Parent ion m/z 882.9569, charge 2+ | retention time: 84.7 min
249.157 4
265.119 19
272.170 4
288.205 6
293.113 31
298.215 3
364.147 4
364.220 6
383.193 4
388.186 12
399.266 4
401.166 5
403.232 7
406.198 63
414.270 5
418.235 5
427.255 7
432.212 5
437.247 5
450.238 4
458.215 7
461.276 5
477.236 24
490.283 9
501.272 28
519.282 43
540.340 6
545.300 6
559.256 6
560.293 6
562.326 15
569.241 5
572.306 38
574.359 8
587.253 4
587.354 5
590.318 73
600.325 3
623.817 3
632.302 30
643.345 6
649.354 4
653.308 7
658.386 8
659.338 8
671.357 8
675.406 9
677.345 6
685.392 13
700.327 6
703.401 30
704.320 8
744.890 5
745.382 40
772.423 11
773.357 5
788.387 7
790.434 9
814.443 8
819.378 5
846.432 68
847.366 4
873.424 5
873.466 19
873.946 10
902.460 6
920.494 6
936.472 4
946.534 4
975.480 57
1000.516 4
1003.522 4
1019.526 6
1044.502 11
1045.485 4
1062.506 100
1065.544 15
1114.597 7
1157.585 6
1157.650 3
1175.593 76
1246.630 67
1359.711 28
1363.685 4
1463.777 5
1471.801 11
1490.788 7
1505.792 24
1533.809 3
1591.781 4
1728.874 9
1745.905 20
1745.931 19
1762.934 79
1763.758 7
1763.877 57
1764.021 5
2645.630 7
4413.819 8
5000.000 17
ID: EYLIALSETLNDDLR
Confidence in the match: weak
Not ruled out: EYLLALSETLNDDLR, weak
I/L variants: identical fragment masses.
Interpreted peaks (first sequence): a2 = 265.119, y2 = 288.205, b2 = 293.113, int LIA = 298.215, b3-H2O = 388.186, y3 = 403.232, b3 = 406.198, int YLIA = 461.276, b4-H2O = 501.272, b4 = 519.282, a5 = 562.326, b5-H2O = 572.306, b5 = 590.318, y11^2+ = 623.817, y5 = 632.302, y12-H2O^2+ = 671.357, a6 = 675.406, b6-H2O = 685.392, b6 = 703.401, y6 = 745.382, b7-H2O = 772.423, b7 = 790.434, y7 = 846.432, precursor-H2O^2+ = 873.946, y8 = 975.480, y9-H2O = 1044.502, y9-NH3 = 1045.485, y9 = 1062.506, y10-H2O = 1157.585, y10 = 1175.593, y11 = 1246.630, y12 = 1359.711

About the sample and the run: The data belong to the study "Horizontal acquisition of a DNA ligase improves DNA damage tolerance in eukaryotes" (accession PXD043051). Origin (species): Adineta vaga. Conditions of this sample: material: whole animal soluble protein extract. Protease for the digest: trypsin. Measurements were performed with timsTOF Pro as the instrument.